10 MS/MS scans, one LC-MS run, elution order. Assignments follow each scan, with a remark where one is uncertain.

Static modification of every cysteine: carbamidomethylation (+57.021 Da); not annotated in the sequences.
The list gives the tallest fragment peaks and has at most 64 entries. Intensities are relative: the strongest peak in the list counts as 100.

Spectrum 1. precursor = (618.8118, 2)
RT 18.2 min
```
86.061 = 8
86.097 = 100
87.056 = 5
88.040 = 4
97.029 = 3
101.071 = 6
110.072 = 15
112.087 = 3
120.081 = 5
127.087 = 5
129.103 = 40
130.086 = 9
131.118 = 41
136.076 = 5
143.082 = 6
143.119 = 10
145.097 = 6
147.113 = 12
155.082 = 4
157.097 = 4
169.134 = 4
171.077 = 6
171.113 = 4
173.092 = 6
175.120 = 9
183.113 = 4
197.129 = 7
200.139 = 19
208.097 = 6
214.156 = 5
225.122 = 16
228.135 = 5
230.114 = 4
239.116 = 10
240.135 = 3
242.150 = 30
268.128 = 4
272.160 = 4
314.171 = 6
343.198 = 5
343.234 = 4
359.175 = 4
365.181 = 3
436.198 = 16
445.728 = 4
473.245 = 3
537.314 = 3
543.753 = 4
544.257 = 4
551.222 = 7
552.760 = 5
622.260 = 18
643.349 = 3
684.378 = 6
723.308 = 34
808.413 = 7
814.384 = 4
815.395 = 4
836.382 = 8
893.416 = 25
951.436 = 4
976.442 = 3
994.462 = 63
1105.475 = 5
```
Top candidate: LQTGLTADCTR at M+1 - 0.99
Formula: C49H86N16O19S | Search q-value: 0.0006
Peak labels:
- 86.10: immonium L/I
- 88.04: immonium D
- 101.07: immonium Q
- 112.09: immonium R-NH3
- 143.12: int GL-CO
- 145.10: int TA-CO
- 155.08: int TA-H2O
- 171.11: int GL
- 173.09: int TA
- 175.12: y1
- 214.16: a2
- 225.12: b2-NH3
- 230.11: int QT
- 242.15: b2
- 272.16: int TGL
- 343.20: b3
- 436.20: y3
- 551.22: y4
- 552.76: y10-H2O^2
- 622.26: y5
- 723.31: y6
- 836.38: y7
- 893.42: y8
- 976.44: y9-H2O
- 994.46: y9

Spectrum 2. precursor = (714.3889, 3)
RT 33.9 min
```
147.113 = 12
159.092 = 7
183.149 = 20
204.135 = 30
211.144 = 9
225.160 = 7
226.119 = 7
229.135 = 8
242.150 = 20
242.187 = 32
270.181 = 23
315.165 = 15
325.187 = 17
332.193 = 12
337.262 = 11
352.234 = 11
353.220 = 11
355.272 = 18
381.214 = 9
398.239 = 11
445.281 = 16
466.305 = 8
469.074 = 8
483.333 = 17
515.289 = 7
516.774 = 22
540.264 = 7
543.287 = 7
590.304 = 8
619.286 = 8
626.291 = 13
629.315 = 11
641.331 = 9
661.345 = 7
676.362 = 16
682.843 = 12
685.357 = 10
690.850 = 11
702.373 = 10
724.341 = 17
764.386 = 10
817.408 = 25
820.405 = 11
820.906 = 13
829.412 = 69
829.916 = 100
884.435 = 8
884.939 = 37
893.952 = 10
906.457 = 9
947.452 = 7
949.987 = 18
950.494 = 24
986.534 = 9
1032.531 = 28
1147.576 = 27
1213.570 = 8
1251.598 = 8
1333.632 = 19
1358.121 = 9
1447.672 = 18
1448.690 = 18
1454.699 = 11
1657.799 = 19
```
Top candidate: LKLQPINWDSKDQELQGK at M+1 - 0.99
Formula: C95H154N26O30 | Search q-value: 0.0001
Peak labels:
- 147.11: y1
- 159.09: immonium W
- 183.15: int PI-CO
- 204.14: y2
- 211.14: int PI
- 225.16: b2-NH3
- 226.12: int QP
- 242.15: int LQ
- 242.19: b2
- 315.17: y3-NH3
- 325.19: int PIN
- 332.19: y3
- 337.26: b3-H2O
- 355.27: b3
- 445.28: y4
- 466.31: b4-NH3
- 483.33: b4
- 516.77: y9^2
- 626.29: int PINWD
- 676.36: y17^3
- 685.36: y6-NH3
- 702.37: y6
- 724.34: y12^2
- 817.41: y7
- 820.41: y14-H2O^2
- 820.91: y14-NH3^2
- 829.41: y14^2
- 829.92: y14^2 M+1
- 884.44: y15-H2O^2
- 884.94: y15-NH3^2
- 949.99: y16^2
- 950.49: y16^2 M+1
- 1032.53: y9
- 1147.58: y10
- 1333.63: y11
- 1447.67: y12
- 1657.80: y14

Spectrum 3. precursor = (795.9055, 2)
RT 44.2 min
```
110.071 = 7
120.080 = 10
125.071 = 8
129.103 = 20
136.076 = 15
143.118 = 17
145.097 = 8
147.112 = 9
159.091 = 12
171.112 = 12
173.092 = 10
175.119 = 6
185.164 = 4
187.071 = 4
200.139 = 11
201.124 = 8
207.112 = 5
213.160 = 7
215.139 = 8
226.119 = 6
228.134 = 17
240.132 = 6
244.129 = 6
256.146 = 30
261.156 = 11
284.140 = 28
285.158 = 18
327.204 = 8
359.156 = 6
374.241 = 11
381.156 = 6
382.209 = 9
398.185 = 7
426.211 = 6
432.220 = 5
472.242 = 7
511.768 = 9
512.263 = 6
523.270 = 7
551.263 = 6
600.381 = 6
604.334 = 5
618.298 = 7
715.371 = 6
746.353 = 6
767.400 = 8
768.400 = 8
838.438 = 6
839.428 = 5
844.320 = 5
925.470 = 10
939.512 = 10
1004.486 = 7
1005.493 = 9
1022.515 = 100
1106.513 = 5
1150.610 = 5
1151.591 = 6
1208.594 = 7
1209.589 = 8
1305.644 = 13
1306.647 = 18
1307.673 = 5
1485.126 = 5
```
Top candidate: GLNPWPSAYTELGGK at M+1 - 0.99
Formula: C73H108N18O22 | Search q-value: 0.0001
Peak labels:
- 129.10: y1-H2O
- 136.08: immonium Y
- 143.12: a2
- 147.11: y1
- 159.09: immonium W
- 171.11: b2
- 200.14: int LN-CO
- 228.13: int LN
- 244.13: y3-NH3
- 256.15: int PW-CO
- 261.16: y3
- 284.14: int PW
- 285.16: b3
- 374.24: y4
- 382.21: b4
- 398.19: int NPW
- 511.77: y10^2
- 551.26: b5-NH3
- 604.33: y6
- 767.40: y7
- 768.40: y7 M+1
- 838.44: y8
- 925.47: y9
- 1004.49: y10-H2O
- 1005.49: y10-NH3
- 1022.52: y10
- 1208.59: y11
- 1209.59: y11 M+1
- 1305.64: y12
- 1306.65: y12 M+1

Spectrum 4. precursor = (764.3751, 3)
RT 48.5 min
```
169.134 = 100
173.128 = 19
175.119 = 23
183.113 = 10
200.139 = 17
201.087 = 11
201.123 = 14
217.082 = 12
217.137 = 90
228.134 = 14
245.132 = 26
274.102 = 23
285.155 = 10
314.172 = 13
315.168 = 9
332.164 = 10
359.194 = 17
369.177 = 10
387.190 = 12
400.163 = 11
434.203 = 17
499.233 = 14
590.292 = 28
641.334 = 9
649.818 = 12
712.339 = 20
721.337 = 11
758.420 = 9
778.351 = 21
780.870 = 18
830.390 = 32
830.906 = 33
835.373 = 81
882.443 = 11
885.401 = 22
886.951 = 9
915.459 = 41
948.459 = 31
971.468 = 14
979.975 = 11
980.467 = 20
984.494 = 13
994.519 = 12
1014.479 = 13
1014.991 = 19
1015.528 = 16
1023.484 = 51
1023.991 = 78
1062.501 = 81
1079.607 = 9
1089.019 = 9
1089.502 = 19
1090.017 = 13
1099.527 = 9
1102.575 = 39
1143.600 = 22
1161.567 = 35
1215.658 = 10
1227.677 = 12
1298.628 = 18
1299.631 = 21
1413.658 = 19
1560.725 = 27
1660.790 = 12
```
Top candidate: LMSEGIVFDHVNIGGMGVSGDR at M+1 - 0.99
Formula: C97H156N28O32S2 | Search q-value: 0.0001
Peak labels:
- 175.12: y1
- 200.14: int NI-CO
- 217.08: int SE
- 217.14: a2
- 228.13: int NI
- 245.13: b2
- 274.10: int SEG
- 285.16: int NIG
- 332.16: b3
- 387.19: int SEGI
- 400.16: int FDH
- 434.20: y4
- 499.23: int VFDH
- 590.29: y6
- 649.82: y13^2
- 721.34: y7
- 778.35: y8
- 780.87: y15^2
- 835.37: y9
- 886.95: y17^2
- 915.46: y18^2
- 948.46: y10
- 971.47: y19-NH3^2
- 979.98: y19^2
- 1014.48: y20-H2O^2
- 1023.48: y20^2
- 1023.99: y20^2 M+1
- 1062.50: y11
- 1089.02: y21^2
- 1161.57: y12
- 1298.63: y13
- 1299.63: y13 M+1
- 1413.66: y14
- 1560.73: y15

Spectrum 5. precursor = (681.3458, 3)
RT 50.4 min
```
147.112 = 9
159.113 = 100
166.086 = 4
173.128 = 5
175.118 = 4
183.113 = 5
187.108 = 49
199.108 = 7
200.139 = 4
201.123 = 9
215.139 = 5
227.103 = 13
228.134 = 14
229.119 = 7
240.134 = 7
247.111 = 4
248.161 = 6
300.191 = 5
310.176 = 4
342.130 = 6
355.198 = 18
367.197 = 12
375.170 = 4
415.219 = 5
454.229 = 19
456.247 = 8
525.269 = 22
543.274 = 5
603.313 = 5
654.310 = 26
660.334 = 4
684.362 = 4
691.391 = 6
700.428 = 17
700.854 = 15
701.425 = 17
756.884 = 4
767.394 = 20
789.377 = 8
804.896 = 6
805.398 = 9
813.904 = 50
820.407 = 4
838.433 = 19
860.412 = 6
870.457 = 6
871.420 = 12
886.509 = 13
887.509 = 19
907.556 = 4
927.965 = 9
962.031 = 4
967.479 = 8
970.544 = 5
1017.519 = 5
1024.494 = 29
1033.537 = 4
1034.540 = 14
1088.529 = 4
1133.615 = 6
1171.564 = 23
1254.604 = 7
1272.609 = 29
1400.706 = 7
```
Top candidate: SVLDPEKTFGEALEASGYK at M+1 - 0.99
Formula: C91H141N21O32 | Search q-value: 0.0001
Peak labels:
- 147.11: y1
- 159.11: a2
- 187.11: b2
- 199.11: int PE-CO
- 201.12: int LD-CO
- 227.10: int PE
- 229.12: int LD
- 300.19: b3
- 310.18: y2
- 342.13: int DPE
- 355.20: int PEK
- 367.20: y3
- 415.22: b4
- 454.23: y4
- 456.25: int PEKT
- 525.27: y5
- 603.31: int PEKTF
- 654.31: y6
- 660.33: int PEKTFG
- 700.85: y13^2
- 767.39: y7
- 804.90: y15-H2O^2
- 805.40: y15-NH3^2
- 813.90: y15^2
- 838.43: y8
- 870.46: b8
- 871.42: y16^2
- 927.97: y17^2
- 967.48: y9
- 1017.52: b9
- 1024.49: y10
- 1171.56: y11
- 1254.60: y12-H2O
- 1272.61: y12
- 1400.71: y13

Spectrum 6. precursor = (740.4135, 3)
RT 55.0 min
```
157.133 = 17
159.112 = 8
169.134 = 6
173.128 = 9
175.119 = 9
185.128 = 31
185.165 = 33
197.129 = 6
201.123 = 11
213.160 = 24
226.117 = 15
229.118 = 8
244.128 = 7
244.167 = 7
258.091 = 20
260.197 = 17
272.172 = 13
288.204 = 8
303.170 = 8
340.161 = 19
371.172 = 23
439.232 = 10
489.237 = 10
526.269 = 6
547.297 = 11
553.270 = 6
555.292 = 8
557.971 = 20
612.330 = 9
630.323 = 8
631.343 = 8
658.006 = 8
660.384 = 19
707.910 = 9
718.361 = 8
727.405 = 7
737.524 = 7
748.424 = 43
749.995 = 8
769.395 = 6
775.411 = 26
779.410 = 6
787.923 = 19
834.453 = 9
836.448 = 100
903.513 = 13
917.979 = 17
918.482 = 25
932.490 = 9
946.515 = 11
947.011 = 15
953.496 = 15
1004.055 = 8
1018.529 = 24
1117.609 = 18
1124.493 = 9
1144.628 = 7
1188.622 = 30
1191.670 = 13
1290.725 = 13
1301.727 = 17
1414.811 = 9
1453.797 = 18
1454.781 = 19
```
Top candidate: LVNPQNVYVDLSKPLYDLK at M+1 - 0.85
Formula: C103H164N24O30 | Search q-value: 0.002
Peak labels:
- 185.17: a2
- 213.16: b2
- 260.20: y2
- 340.16: int NPQ
- 439.23: int VNPQ
- 489.24: int PLYD
- 631.34: y16^3
- 727.41: y12^2
- 748.42: y6
- 946.52: y16^2
- 947.01: y16^2 M+1
- 1191.67: y10
- 1290.73: y11
- 1453.80: y12

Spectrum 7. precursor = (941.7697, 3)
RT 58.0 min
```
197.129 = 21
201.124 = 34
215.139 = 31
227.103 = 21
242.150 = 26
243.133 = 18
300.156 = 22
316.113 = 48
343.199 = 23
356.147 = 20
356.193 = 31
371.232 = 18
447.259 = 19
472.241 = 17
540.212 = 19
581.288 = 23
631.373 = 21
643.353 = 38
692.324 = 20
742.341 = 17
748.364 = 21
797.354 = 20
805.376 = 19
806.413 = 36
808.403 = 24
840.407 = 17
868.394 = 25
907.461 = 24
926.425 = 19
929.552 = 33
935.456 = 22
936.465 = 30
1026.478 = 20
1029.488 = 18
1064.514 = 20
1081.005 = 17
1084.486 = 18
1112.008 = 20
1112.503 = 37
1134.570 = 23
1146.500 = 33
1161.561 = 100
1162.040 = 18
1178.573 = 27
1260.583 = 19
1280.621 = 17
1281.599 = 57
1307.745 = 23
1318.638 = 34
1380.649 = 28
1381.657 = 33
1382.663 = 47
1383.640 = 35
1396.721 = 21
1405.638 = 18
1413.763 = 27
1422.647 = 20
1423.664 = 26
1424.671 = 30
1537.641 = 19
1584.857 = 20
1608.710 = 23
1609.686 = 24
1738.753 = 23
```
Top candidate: ALGEEVGDSLLEADYLDYAKEM(ox)MDK at M+2 - 0.45; ALGEEVGDSLLEADYLDYAKEMM(ox)DK at M+2 - 0.45
Localization is not certain.
Peak labels (best match):
- 242.15: b3
- 540.21: y4
- 581.29: b6-H2O
- 797.35: y6
- 868.39: y7
- 1112.01: y19^2
- 1112.50: y19^2 M+1
- 1146.50: y9
- 1381.66: b14-H2O
- 1382.66: b14-H2O M+1
- 1422.65: y11
- 1537.64: y12
- 1608.71: y13

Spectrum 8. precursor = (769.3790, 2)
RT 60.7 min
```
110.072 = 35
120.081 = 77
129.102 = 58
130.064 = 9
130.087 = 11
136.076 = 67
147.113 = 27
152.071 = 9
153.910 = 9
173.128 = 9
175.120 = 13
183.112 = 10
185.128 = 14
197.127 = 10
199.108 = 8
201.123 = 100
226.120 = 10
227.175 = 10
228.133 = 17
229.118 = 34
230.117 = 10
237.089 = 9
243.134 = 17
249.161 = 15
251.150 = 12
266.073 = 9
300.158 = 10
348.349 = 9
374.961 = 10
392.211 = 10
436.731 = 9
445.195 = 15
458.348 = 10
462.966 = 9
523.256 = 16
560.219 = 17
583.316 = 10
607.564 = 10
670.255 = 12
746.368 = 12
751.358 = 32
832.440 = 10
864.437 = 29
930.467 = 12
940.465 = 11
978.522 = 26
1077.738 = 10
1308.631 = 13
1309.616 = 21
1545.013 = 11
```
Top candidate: DLSDELIEVMASSK at M+1 - 0.99
Formula: C64H109N15O26S | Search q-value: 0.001
Peak labels:
- 129.10: y1-H2O
- 130.09: y1-NH3
- 147.11: y1
- 201.12: a2
- 229.12: b2
- 392.21: y4
- 445.20: int LSDE
- 523.26: y5
- 560.22: b5
- 751.36: y7
- 864.44: y8
- 1308.63: y12

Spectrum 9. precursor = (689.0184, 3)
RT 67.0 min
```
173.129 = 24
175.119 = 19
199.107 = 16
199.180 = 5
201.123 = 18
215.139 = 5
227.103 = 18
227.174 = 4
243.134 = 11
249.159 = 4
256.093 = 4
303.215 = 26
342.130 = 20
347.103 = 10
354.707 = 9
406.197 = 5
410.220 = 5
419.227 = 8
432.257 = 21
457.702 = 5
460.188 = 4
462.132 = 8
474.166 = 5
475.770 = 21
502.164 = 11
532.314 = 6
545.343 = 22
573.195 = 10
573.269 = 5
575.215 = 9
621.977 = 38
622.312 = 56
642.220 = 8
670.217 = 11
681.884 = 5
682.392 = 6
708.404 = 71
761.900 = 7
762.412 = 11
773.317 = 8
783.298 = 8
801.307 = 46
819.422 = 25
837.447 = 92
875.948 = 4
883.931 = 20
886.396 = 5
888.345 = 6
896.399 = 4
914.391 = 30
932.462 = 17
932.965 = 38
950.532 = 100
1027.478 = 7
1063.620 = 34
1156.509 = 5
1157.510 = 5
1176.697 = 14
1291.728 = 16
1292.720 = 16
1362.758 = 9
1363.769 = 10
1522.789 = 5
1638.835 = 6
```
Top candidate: LSPEDCADLILEYIEKR at M+1 - 0.99
Formula: C90H146N22O31S | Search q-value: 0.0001
Peak labels:
- 173.13: a2
- 175.12: y1
- 199.11: int PE-CO
- 199.18: int LI-CO
- 201.12: b2
- 215.14: int LE-CO
- 227.10: int PE
- 227.17: int LI
- 243.13: int LE
- 303.22: y2
- 342.13: int PED
- 347.10: int DCA
- 354.71: y5^2
- 406.20: int LEY
- 410.22: y6-H2O^2
- 419.23: y6^2
- 432.26: y3
- 460.19: int CADL
- 462.13: int DCAD
- 475.77: y7^2
- 502.16: int PEDC
- 532.31: y8^2
- 545.34: y4
- 573.20: int PEDCA
- 621.98: y15^3
- 622.31: y15^3 M+1
- 681.88: y11^2
- 682.39: y11^2 M+1
- 708.40: y5
- 761.90: y12^2
- 773.32: b7
- 819.42: y13^2
- 837.45: y6
- 883.93: y14^2
- 888.35: b8
- 932.46: y15^2
- 932.97: y15^2 M+1
- 950.53: y7
- 1063.62: y8
- 1176.70: y9
- 1291.73: y10
- 1292.72: y10 M+1
- 1362.76: y11
- 1363.77: y11 M+1
- 1522.79: y12

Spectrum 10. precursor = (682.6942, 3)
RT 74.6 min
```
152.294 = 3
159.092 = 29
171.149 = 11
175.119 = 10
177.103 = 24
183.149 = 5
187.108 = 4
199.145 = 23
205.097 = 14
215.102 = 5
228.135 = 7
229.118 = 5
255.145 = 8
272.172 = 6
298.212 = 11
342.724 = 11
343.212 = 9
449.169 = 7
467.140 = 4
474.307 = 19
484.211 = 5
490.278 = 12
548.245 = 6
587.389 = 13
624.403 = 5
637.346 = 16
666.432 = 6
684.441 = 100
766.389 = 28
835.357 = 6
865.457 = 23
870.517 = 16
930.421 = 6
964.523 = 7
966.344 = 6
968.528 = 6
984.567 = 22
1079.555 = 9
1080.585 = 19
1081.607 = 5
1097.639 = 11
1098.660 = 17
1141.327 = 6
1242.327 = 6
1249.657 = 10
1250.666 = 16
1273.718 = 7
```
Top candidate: GFEDVETGILNWPLSVLR at M+1 - 0.98
Formula: C94H145N23O28 | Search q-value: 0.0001
Peak labels:
- 159.09: immonium W
- 175.12: y1
- 177.10: a2
- 187.11: int SV
- 205.10: b2
- 215.10: int DV
- 228.14: int LN
- 229.12: int VE
- 342.72: y6^2
- 449.17: b4
- 474.31: y4
- 548.25: b5
- 587.39: y5
- 666.43: y6-H2O
- 684.44: y6
- 835.36: b8
- 870.52: y7
- 930.42: b9-H2O
- 984.57: y8
- 1097.64: y9

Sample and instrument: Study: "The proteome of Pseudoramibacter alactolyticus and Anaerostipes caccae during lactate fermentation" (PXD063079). Species in the dataset: Anaerostipes caccae and Pseudoramibacter alactolyticus. Proteomics of the chain-elongating bacteria Pseudoramibacter alactolyticus and Anaerostipes caccae grown on lactate with added acetate. For P. alactolyticus, the effect of leaving out acetate on the soluble proteome was also tested by comparing cultures grown on lactate with and without acetate. Sample details: material: cells; time: mid-exponential phase. Proteins were digested with trypsin. These are HCD spectra acquired on Q Exactive.